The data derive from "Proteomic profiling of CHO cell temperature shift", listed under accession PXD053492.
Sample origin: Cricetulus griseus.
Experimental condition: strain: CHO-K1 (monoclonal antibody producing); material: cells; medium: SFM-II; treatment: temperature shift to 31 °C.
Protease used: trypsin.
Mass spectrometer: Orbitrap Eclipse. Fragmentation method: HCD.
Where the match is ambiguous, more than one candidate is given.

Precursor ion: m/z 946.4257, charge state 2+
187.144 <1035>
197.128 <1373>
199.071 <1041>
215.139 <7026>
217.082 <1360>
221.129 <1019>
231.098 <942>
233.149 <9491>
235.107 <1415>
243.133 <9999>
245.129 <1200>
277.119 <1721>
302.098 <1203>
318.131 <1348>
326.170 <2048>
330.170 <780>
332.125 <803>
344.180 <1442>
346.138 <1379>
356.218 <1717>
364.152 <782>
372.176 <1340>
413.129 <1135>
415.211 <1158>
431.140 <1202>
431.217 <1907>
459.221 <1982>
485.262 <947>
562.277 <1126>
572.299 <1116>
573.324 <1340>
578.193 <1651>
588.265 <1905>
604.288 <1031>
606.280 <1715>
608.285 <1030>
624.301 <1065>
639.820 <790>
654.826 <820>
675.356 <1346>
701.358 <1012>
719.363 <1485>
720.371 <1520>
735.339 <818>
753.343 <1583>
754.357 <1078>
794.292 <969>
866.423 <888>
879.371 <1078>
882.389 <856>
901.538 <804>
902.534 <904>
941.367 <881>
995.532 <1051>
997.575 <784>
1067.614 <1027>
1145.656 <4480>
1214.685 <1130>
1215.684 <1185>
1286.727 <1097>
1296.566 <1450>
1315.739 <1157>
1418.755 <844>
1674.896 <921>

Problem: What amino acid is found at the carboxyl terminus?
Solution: Leucine or isoleucine (L/I)

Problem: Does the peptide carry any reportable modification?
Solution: No, there is none to report.

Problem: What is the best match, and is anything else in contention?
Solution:
- IEIESFFEGEDFSETL (confidence 0.99)

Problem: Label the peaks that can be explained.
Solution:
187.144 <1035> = ?
197.128 <1373> = ?
199.071 <1041> = ?
215.139 <7026> = a2+
217.082 <1360> = ?
221.129 <1019> = ?
231.098 <942> = ?
233.149 <9491> = y2+
235.107 <1415> = ?
243.133 <9999> = b2+
245.129 <1200> = ?
277.119 <1721> = ?
302.098 <1203> = int. GED
318.131 <1348> = int. SET
326.170 <2048> = ?
330.170 <780> = ?
332.125 <803> = ?
344.180 <1442> = y3-H2O+
346.138 <1379> = int. ESF-H2O
356.218 <1717> = b3+
364.152 <782> = int. ESF
372.176 <1340> = int. EIE
413.129 <1135> = ?
415.211 <1158> = ?
431.140 <1202> = int. EGED
431.217 <1907> = y4-H2O+
459.221 <1982> = ?
485.262 <947> = b4+
562.277 <1126> = ?
572.299 <1116> = b5+
573.324 <1340> = ?
578.193 <1651> = ?
588.265 <1905> = ?
604.288 <1031> = ?
606.280 <1715> = ?
608.285 <1030> = ?
624.301 <1065> = ?
639.820 <790> = ?
654.826 <820> = ?
675.356 <1346> = ?
701.358 <1012> = b6-H2O+
719.363 <1485> = b6+
720.371 <1520> = ?
735.339 <818> = ?
753.343 <1583> = ?
754.357 <1078> = ?
794.292 <969> = ?
866.423 <888> = b7+
879.371 <1078> = y8-H2O+
882.389 <856> = ?
901.538 <804> = ?
902.534 <904> = ?
941.367 <881> = ?
995.532 <1051> = ?
997.575 <784> = ?
1067.614 <1027> = ?
1145.656 <4480> = ?
1214.685 <1130> = ?
1215.684 <1185> = ?
1286.727 <1097> = ?
1296.566 <1450> = b11+
1315.739 <1157> = ?
1418.755 <844> = ?
1674.896 <921> = ?